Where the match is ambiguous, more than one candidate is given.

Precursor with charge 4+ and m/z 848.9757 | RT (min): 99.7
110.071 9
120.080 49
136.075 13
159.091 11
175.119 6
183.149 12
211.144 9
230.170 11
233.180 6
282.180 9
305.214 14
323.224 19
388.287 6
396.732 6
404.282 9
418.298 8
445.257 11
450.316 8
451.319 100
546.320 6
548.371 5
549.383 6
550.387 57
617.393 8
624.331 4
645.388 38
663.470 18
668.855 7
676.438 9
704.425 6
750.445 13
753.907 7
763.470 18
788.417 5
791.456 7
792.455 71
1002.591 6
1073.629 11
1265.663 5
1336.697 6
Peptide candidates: {"[TMTpro]-GPSVFPLAPSSK[TMTpro]STSGGTAALGC[Trioxidation]LVK[TMTpro]": 0.30, "none of these": 0.70}
Neutral mass: 3391.874 Da
Fragment ions: 451.319 -> y1; 550.387 -> y2; 663.470 -> y3; 546.320 -> b3; 645.388 -> b4; 792.455 -> b5; 1002.591 -> b7; 1073.629 -> b8; 617.393 -> a4; 183.149 -> int PL-CO; 211.144 -> int PL; 282.180 -> int PLA; 704.425 -> int PSSK[TMTpro]; 791.456 -> int PSSK[TMTpro]S; 120.080 -> Imm-F; 305.214 -> intact tag

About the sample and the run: The sample was prepared from Homo sapiens. Proteins were subjected to digestion with trypsin. The instrument in this experiment was Orbitrap Exploris 480; ions were fragmented by HCD.